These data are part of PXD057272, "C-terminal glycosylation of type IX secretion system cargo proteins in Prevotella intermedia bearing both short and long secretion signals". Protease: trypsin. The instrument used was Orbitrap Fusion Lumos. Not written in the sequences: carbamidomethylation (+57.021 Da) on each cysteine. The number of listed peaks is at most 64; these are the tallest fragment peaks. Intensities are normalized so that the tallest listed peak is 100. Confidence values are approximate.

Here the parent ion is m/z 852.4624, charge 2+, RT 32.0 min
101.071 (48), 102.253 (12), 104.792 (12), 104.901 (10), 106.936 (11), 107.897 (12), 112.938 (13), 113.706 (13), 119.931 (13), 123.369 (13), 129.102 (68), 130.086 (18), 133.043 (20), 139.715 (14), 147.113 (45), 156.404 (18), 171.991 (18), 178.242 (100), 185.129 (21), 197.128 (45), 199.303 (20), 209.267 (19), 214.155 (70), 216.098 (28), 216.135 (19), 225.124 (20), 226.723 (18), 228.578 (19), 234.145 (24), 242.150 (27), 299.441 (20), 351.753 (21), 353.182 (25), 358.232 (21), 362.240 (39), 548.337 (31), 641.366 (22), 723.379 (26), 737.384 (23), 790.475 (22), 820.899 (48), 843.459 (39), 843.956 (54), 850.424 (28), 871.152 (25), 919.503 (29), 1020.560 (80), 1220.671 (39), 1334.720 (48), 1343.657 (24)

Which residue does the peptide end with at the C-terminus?
Lysine, written K.

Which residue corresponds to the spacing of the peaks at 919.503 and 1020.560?
Gap 101.057: threonine (T), residue mass 101.048.

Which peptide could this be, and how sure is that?
QLQNSLTEELSVKSK
Reliability: 99%

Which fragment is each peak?
y9 1020.560
a2 214.155
y1-H2O 129.102
precursor-NH3++ 843.956
y12 1334.720
a1 101.071
y1 147.113
precursor-H2O++ 843.459
y11 1220.671
y3 362.240
y5 548.337
y8 919.503
b2 242.150
y13-NH3++ 723.379
b3-NH3 353.182
y2 234.145
y7 790.475
b2-NH3 225.124
y2-H2O 216.135
y1-NH3 130.086

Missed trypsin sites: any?
Yes, 1: after K13.

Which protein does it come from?
TonB-dependent receptor (CLI71_08010, A0A2A6EEY0), residues 345 to 359; the same sequence is also encoded elsewhere (other genes: 13).

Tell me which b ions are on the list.
b2.